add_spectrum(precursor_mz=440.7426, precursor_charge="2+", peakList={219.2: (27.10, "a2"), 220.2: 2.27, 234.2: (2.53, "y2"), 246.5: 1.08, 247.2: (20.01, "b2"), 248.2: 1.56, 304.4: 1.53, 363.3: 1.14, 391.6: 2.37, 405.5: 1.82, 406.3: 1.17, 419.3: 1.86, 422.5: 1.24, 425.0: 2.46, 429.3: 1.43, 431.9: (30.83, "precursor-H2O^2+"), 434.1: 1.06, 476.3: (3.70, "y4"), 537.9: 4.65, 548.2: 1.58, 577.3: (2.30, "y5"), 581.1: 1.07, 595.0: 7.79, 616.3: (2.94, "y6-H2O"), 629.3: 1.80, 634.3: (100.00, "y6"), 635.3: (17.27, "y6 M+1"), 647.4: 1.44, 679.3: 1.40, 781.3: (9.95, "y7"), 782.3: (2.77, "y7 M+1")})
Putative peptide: VFGTIESK
Confidence: 99%
Elemental formula: C40H65N9O13
Mass error: +0.5 ppm
Backbone bonds with an ion: 5 of 7
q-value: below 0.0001
Protein match: Voltage-dependent anion-selective channel (BEMITA_LOCUS10829, A0A9P0G139)

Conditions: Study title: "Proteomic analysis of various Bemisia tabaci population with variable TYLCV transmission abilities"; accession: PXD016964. In terms of species, the sample is from Bemisia tabaci. Conditions of this sample: material: whole adult insects; medium: cotton seedlings. For digestion, trypsin was used. The instrument used was LTQ Orbitrap Velos. The fragment scans are low resolution (about ±0.5 m/z).